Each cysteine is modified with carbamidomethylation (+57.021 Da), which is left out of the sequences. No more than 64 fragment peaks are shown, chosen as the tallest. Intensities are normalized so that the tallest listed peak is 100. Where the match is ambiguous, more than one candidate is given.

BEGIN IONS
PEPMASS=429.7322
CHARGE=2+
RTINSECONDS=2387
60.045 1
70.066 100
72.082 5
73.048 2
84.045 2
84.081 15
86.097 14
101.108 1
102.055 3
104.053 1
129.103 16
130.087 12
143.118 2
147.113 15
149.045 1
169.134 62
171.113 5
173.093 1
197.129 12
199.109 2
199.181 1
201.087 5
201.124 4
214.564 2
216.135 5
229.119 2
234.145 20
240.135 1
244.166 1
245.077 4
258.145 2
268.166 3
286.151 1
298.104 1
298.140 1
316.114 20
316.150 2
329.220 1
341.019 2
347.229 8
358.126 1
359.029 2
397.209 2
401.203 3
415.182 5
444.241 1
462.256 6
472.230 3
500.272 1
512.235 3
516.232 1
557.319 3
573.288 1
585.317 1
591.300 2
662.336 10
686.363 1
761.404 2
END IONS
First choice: PVAEDLSK
Certainty: very strong
Mods: none
Calculated monoisotopic mass: 857.4494 Da
Residues the ladder does not order: none
Marked peaks:
147.113,y1 +K
234.145,y2 +S
347.229,y3 +L
462.256,y4 +D
591.300,y5 +E
662.336,y6 +A
761.404,y7 +V
197.129,b2 +PV
268.166,b3 +A
397.209,b4 +E
512.235,b5 +D
129.103,y1-H2O
130.087,y1-NH3
216.135,y2-H2O
329.220,y3-H2O
444.241,y4-H2O
573.288,y5-H2O
169.134,a2
143.118,int. VA-CO
171.113,int. VA
173.093,int. AE-CO
201.087,int. AE
201.124,int. LS
229.119,int. DL
245.077,int. ED
298.104,int. AED-H2O
298.140,int. DLS-H2O
316.114,int. AED
316.150,int. DLS
415.182,int. VAED
60.045,immonium S
70.066,immonium P
72.082,immonium V
84.045,immonium E-H2O
84.081,immonium K-NH3
86.097,immonium L/I
101.108,immonium K
102.055,immonium E

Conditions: Sample organism: Staphylococcus aureus. The digestion used trypsin. Tandem mass spectra were obtained on Q Exactive HF.